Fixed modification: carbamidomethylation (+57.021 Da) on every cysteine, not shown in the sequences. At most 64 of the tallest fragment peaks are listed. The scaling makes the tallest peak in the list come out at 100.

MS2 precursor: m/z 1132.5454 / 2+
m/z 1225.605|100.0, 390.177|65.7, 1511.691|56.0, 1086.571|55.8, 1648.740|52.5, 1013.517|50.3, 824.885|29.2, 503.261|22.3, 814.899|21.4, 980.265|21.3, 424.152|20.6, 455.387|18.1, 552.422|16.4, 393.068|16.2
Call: NFQIIHGNDPDYIVMQFGR (high)
Monoisotopic mass: 2263.0844 Da; Error: -3.6 ppm; Explained intensity: 69%; Bonds covered: 6 of 18; Source protein: Tubby protein homolog (TUB, P50607); Position in protein: 454-472; Taxon: Homo sapiens; Measured neutral mass: 2263.076 Da; Residues whose order the peaks leave open: N1-Q3, G7-D9, P10-D11, Y12-R19
Annotated peaks: 390.177 -> b3, 503.261 -> b4, 824.885 -> y14++, 1013.517 -> y8, 1225.605 -> y10, 1511.691 -> y13, 1648.740 -> y14

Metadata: Organism: Homo sapiens. The sample: material: retinal pigment epithelium, organelle-enriched fraction; clinical group: early AMD (Minnesota Grading System stage 2). Proteins were cut into peptides with trypsin. MS instrument: Orbitrap Fusion Lumos.